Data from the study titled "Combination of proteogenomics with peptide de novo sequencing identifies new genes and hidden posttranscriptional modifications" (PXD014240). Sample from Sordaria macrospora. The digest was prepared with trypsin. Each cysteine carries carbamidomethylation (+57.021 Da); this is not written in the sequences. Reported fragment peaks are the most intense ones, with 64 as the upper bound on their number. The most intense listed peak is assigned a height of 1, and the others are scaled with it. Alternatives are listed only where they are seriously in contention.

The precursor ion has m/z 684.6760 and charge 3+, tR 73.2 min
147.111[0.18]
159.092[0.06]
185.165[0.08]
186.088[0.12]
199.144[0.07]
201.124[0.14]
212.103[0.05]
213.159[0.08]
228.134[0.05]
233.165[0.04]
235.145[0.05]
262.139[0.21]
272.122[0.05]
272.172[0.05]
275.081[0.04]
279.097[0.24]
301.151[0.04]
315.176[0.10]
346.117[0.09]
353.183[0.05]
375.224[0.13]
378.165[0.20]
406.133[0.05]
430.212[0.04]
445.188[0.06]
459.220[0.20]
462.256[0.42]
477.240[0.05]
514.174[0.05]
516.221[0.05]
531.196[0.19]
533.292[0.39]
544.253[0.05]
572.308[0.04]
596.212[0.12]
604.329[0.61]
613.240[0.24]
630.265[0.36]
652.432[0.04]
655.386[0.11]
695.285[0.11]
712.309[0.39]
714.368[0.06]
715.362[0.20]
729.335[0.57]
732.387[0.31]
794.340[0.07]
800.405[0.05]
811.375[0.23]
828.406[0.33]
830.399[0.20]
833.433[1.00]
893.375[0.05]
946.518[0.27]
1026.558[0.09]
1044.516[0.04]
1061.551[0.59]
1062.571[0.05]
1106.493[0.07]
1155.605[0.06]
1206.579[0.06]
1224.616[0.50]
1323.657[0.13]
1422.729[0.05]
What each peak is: y1 = 147.111, b2 = 186.088, int. VV = 199.144, int. SL = 201.124, y2 = 262.139, int. NC = 275.081, int. YD = 279.097, int. TQA = 301.151, int. ANC = 346.117, y3 = 375.224, int. VYD = 378.165, int. CAVV = 430.212, int. NCAV = 445.188, y4 = 462.256, b5-NH3 = 514.174, b5 = 531.196, y5 = 533.292, y6 = 604.329, b6-NH3 = 613.240, b6 = 630.265, b7-NH3 = 712.309, y7-NH3 = 715.362, b7 = 729.335, y7 = 732.387, a8 = 800.405, b8-NH3 = 811.375, b8 = 828.406, y8 = 833.433, y9 = 946.518, y10-NH3 = 1044.516, y10 = 1061.551, b10 = 1106.493, y11 = 1224.616
Best candidate: NANCAVVVYDITQAASLDK
Probability correct: 98%
Theoretical neutral mass: 2050.9994 Da | Bond coverage: 15 of 18 | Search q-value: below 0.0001 | Protein match: GTP-binding protein ypt5 (SMACR_01582, A0A8S9A339) | Protein positions: 92-110 | Observed mass: 2051.006 Da | Order taken from the database: N1-A2, N3-A5